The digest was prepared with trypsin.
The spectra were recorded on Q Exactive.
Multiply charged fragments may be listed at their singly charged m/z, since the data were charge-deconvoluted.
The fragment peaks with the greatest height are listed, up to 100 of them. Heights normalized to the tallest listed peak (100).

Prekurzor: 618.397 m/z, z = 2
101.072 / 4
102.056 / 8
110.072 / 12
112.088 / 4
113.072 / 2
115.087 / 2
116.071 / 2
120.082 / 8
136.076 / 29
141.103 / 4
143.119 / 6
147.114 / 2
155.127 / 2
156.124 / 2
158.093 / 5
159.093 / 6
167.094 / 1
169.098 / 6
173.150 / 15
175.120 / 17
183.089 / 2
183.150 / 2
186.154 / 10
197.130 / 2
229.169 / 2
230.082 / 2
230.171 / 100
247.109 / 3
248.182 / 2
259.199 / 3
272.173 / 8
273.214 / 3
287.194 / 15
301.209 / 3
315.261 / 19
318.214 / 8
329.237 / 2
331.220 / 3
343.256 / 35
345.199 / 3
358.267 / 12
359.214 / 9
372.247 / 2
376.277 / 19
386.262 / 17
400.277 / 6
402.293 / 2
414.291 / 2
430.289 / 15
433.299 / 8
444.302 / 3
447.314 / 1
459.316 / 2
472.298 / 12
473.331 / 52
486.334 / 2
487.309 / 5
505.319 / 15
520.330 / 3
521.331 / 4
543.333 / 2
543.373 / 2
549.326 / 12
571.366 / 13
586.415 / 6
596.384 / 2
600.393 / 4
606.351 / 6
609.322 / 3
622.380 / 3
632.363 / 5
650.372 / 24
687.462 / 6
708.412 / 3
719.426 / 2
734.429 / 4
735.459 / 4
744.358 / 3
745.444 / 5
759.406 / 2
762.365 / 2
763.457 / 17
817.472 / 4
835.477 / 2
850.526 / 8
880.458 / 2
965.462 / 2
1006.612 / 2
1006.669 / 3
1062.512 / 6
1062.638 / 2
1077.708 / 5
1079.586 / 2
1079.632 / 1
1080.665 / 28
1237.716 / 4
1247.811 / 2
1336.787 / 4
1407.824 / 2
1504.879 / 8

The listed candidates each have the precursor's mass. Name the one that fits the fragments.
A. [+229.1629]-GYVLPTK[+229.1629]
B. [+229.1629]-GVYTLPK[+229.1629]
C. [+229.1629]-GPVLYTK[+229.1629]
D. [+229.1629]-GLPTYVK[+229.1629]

B, peptide [+229.1629]-GVYTLPK[+229.1629]. Matching the b and y ions to the spectrum gives 4 for A, 10 for B, 2 for C and 3 for D.

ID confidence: 90%
Interpreted peaks:
y1 376.28
y2 473.33
y3 586.42
y4 687.46
y5 850.53
b1 287.19
b2 386.26
b3 549.33
b4 650.37
b5 763.46
b4-H2O 632.36
b5-H2O 745.44
a1 259.20
a2 358.27
a3 521.33
a4 622.38
a5 735.46
imm(Y) 136.08
tag ion 230.17